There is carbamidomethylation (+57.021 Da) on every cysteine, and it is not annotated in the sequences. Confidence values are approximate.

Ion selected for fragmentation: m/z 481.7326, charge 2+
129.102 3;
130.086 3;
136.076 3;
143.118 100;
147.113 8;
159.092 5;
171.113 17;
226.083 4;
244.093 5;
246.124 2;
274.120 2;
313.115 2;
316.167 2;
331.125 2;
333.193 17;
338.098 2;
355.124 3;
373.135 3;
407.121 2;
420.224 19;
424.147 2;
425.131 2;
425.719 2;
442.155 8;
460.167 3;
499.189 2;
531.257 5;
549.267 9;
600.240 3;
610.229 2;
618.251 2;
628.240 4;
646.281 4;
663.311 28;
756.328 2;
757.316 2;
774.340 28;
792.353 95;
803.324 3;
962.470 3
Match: GIENESWK
How sure: 99%
PTMs: none
Intensity explained: 90%
Cleavages seen: 6 of 7
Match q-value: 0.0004
Source protein: RNA transcription, translation and transport factor protein (LOC113507321, A0A7E5WZV9)
Observed mass: 961.451 Da
Order not shown by the fragments: G1-I2
Identified fragments: y1 = 147.11; y2 = 333.19; y3 = 420.22; y4 = 549.27; y5 = 663.31; y6 = 792.35; b2 = 171.11; y1-H2O = 129.10; y1-NH3 = 130.09; y2-NH3 = 316.17; y4-H2O = 531.26; y5-NH3 = 646.28; y6-H2O = 774.34; a2 = 143.12; int(EN-H2O) = 226.08; int(EN) = 244.09; int(SW-CO) = 246.12; int(SW) = 274.12; int(NES-H2O) = 313.12; int(NES) = 331.13; int(ENE-H2O) = 355.12; int(ENE) = 373.14; int(ENES) = 460.17; W immonium = 159.09

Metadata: Species in the dataset: Spodoptera frugiperda and Trichoplusia ni. Recorded for this sample: strain: High Five; material: cells; extract: tryptic peptides, high pH reversed-phase prefractionated; method: MaxQuant Andromeda peak list, HCD FTMS. The protease used was trypsin. Fragment peaks have been charge-reduced to 1+ wherever their charge could be determined.